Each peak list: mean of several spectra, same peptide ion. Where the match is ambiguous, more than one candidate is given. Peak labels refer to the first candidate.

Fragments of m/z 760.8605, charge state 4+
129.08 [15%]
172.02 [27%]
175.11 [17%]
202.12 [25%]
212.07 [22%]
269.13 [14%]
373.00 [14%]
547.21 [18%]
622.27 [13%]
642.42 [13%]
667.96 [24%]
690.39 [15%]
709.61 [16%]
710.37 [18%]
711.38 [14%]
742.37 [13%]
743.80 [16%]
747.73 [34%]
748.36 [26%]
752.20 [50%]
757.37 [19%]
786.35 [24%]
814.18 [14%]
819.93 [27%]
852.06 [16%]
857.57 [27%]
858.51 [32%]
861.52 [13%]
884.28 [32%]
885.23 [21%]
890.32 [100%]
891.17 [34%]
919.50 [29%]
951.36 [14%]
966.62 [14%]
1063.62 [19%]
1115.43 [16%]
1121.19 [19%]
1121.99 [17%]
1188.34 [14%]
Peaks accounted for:
- 175.11: y(1) +R
- 642.42: y(5)
- 757.37: y(6) +D
- 1115.43: y(9) +DDK
- 622.27: y(10)^2 +K
- 858.51: y(15)^2
- 966.62: y(17)^2 +TD
- 690.39: y(18)^3 +H
- 1063.62: y(19)^2 +G
- 709.61: y(19)^3
- 1121.19: y(20)^2 +N[Deamidated]
- 747.73: y(20)^3
- 786.35: y(21)^3 +D
- 819.93: y(22)^3 +T
- 172.02: b(2) +GN
- 373.00: b(4) +NS
- 884.28: y(24)-H2O^3
- 269.13: b(3)-NH3
- 890.32: y(24)^3 or b(18)-H2O^2
Assignment: GNNSPNTDN[Deamidated]GHTDNTASVKDDKDIILQR
Confidence: 90%
Close rivals: GNNSPN[Deamidated]TDNGHTDNTASVKDDKDIILQR [5%]
Mods: deamidation on N9; Calculated mass: 3039.4130 Da; Order taken from the database: G1-N2, N3-S4, P5-N6, T12-D13, N14-V18, D20-K22, I24-Q27

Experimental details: Organism of origin: Zea mays. Peptide fragmentation: HCD. Fragment tolerance: 0.5 m/z.